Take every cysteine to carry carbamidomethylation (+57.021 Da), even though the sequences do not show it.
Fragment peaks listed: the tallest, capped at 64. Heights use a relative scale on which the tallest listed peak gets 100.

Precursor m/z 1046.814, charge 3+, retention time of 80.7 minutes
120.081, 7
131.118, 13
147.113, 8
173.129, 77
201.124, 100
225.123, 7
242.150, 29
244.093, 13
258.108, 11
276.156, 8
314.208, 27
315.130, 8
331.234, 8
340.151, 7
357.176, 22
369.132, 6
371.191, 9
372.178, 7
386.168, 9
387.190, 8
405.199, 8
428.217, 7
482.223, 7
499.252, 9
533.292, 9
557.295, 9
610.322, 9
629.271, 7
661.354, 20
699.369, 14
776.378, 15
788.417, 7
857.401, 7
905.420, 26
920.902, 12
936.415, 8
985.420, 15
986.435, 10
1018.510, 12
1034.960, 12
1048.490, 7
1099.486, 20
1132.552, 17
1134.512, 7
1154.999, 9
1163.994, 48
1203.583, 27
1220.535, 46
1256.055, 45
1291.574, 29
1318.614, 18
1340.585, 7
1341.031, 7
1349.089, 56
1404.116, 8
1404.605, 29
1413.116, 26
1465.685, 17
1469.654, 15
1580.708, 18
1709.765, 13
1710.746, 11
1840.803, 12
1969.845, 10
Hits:
* SLLQDAAIEEVEMEDFDANIEDQKEEK (confidence 0.99)
Mods: none; Formula: C132H208N32O54S; Calculated mass: 3137.4234 Da; Intensity explained: 88%; Bonds covered: 25 of 26; Protein: YLP motif-containing protein 1 (Ylpm1, Q9R0I7)
Peak identities: 120.08 is imm(F), 147.11 is y1, 173.13 is a2, 201.12 is b2, 242.15 is int LQ, 244.09 is int QD, 258.11 is int DAA, 276.16 is y2, 314.21 is b3, 315.13 is int QDA, 357.18 is int LQD, 371.19 is int DAAI, 372.18 is int IEE, 386.17 is int QDAA, 387.19 is y3-H2O, 405.20 is y3, 428.22 is int LQDA, 533.29 is y4, 557.30 is b5, 610.32 is b6-H2O, 661.35 is y5, 699.37 is b7, 776.38 is y6, 905.42 is y7, 920.90 is y15++, 985.42 is y16++, 1018.51 is y8, 1034.96 is y17++, 1099.49 is y18++, 1132.55 is y9, 1155.00 is y19-H2O++, 1163.99 is y19++, 1203.58 is y10, 1220.54 is y20++, 1256.06 is y21++, 1291.57 is y22++, 1318.61 is y11, 1340.59 is y23-NH3++, 1349.09 is y23++, 1404.12 is y24-H2O++, 1404.61 is y24-NH3++, 1413.12 is y24++, 1465.69 is y12, 1469.65 is y25++, 1580.71 is y13, 1709.77 is y14, 1840.80 is y15, 1969.85 is y16

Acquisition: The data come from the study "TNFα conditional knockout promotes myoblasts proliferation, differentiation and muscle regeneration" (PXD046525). The biological source of the sample is Mus musculus. Peptides were produced with trypsin as the protease. Acquired on Orbitrap Exploris 480 with HCD.